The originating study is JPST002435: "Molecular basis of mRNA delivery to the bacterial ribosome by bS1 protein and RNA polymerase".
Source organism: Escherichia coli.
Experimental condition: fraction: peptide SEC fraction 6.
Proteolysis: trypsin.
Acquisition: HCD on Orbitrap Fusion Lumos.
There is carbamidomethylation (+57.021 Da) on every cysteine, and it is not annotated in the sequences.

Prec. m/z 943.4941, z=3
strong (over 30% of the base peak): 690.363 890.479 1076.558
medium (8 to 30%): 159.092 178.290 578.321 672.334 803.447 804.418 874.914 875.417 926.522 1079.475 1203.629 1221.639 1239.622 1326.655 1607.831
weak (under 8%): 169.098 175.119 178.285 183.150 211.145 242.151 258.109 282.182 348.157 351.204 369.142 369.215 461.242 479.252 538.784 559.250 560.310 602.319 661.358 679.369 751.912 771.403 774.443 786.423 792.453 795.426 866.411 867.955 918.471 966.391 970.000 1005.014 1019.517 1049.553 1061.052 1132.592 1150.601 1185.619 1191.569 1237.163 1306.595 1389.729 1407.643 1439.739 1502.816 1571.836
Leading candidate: YTTLVTIEQTAPAISYWSLPSMTVR (99%)
Modified residues: none | Error: +4.9 ppm | Share of listed intensity explained: 69% | Bond coverage: 15 of 24 | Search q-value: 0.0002 | Taxon: Escherichia coli | Order taken from the database: Y1-L4, E8-Q9, P12-A13, P20-V24
Peaks accounted for: 175.119 y1, 690.363 y6, 803.447 y7, 890.479 y8, 1076.558 y9, 538.784 y9²⁺, 1239.622 y10, 1326.655 y11, 1439.739 y12, 1607.831 y14, 804.418 y14²⁺, 479.252 b4, 578.321 b5, 679.369 b6, 792.453 b7, 1049.553 b9, 1150.601 b10, 1221.639 b11, 1389.729 b13, 1502.816 b14, 786.423 y7-NH3, 348.157 b3-H2O, 461.242 b4-H2O, 560.310 b5-H2O, 661.358 b6-H2O, 774.443 b7-H2O, 1132.592 b10-H2O, 1203.629 b11-H2O, 1571.836 b15-H2O, 169.098 internal AP, 183.150 internal LP-CO, 211.145 internal LP, 258.109 internal EQ, 282.182 internal PAI, 369.215 internal PAIS, 159.092 imm(W)